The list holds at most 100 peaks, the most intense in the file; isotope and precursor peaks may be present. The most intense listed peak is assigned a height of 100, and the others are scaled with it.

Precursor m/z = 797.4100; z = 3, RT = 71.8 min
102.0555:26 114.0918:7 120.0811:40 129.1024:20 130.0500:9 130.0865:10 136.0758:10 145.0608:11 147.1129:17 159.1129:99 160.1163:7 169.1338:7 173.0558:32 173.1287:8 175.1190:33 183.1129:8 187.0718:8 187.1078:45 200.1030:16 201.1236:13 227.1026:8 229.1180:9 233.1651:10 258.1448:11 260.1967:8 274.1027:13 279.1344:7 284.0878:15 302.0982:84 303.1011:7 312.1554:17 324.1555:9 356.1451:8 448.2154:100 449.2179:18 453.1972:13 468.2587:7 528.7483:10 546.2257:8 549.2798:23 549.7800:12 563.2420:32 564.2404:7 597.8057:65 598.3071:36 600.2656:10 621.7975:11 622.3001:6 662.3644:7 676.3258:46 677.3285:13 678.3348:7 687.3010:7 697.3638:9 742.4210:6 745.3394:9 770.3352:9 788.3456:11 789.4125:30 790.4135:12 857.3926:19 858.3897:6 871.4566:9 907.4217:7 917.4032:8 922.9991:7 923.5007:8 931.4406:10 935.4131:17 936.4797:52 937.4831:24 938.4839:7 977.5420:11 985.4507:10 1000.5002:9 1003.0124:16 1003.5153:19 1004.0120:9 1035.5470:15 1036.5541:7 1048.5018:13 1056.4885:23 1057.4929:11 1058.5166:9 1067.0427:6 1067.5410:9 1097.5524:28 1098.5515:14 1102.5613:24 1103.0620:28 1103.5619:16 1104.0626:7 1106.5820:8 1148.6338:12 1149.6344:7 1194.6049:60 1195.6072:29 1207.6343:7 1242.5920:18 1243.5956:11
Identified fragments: 102.0555 [Imm-E], 120.0811 [Imm-F], 145.0608 [internal-GS], 159.1129 [a2], 160.1163 [a2 M+1], 175.1190 [y1], 187.1078 [b2], 200.1030 [internal-AQ], 201.1236 [internal-DI-CO], 229.1180 [internal-DI], 258.1448 [b3], 274.1027 [internal-GSE], 312.1554 [internal-PVD], 448.2154 [y4], 449.2179 [y4 M+1], 468.2587 [internal-RPVD], 563.2420 [y5], 564.2404 [y5 M+1], 621.7975 [b11^2+], 622.3001 [b11^2+ M+1], 676.3258 [y6], 677.3285 [y6 M+1], 678.3348 [y6 M+2], 789.4125 [y7], 790.4135 [y7 M+1], 922.9991 [y16^2+], 923.5007 [y16^2+ M+1], 931.4406 [b8], 936.4797 [y8], 937.4831 [y8 M+1], 938.4839 [y8 M+2], 1003.0124 [y17^2+], 1003.5153 [y17^2+ M+1], 1004.0120 [y17^2+ M+2], 1035.5470 [y9], 1036.5541 [y9 M+1], 1067.0427 [y18^2+], 1067.5410 [y18^2+ M+1], 1102.5613 [y19^2+], 1103.0620 [y19^2+ M+1], 1103.5619 [y19^2+ M+2], 1104.0626 [y19^2+ M+3], 1148.6338 [y10], 1149.6344 [y10 M+1], 1195.6072 [precursor^2+], 1242.5920 [b11], 1243.5956 [b11 M+1]
Peptide matches:
#1 SVAQC(cam)TQRPVDIVFLLDGSER [99%]
Mods: carbamidomethylation on C5; Calculated mass: 2389.2060 Da; Error: +0.9 ppm; Explained intensity: 55%; Residues the ladder does not order: S1-V2, T6-R8, P9-D11, G18-E20
Looks chimeric with: DGEVPPEEFSTFIK (2+), giving 147.1129 [y1], 173.0558 [b2], 260.1967 [y2], 302.0982 [b3], 871.4566 [y7], 1000.5002 [y8], 1097.5524 [y9], 1194.6049 [y10]

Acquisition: Sample origin: Homo sapiens. Experimental condition: material: cell culture supernatant; extract: secreted protein fraction; treatment: interleukin 1-beta; method: data-dependent LC-MS/MS, Q Exactive, label-free. Frag. method: HCD.